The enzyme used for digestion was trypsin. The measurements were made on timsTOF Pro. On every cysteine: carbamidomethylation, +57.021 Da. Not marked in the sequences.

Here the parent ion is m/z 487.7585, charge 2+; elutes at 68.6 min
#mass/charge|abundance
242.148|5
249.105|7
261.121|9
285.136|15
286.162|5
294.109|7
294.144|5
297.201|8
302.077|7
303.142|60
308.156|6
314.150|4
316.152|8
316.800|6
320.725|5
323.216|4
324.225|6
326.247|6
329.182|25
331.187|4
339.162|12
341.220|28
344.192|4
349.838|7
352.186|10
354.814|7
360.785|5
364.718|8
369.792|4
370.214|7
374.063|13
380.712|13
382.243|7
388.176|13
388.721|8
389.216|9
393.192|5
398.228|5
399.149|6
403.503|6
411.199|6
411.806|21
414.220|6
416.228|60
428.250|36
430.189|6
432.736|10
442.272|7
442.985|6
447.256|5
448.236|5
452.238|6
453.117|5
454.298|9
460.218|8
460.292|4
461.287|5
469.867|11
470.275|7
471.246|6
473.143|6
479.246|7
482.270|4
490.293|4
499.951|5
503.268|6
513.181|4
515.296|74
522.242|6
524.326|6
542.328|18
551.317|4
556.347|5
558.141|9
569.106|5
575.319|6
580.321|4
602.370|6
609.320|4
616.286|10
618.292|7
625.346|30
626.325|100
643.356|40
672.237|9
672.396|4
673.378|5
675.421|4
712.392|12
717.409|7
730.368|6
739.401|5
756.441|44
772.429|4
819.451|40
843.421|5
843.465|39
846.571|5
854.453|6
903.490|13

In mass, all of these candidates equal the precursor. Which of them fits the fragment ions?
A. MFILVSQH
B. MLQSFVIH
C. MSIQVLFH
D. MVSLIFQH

Candidate C: MSIQVLFH. Series b and y, matched ions: 2 for A, 4 for B, 8 for C and 2 for D.

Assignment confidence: 0.99
Peak assignments:
| m/z | ion |
|---|---|
| 242.148 | IQ internal |
| 285.136 | y2-18 |
| 303.142 | y2 |
| 314.150 | b3-18 |
| 329.182 | SIQ internal |
| 341.220 | IQV internal |
| 370.214 | y6-17^2 |
| 416.228 | y3 |
| 428.250 | SIQV internal |
| 454.298 | IQVL internal |
| 460.218 | b4 |
| 479.246 | precursor-17^2 |
| 515.296 | y4 |
| 626.325 | y5-17 |
| 643.356 | y5 |
| 739.401 | y6-17 |
| 756.441 | y6 |
| 819.451 | b7 |
| 843.465 | y7 |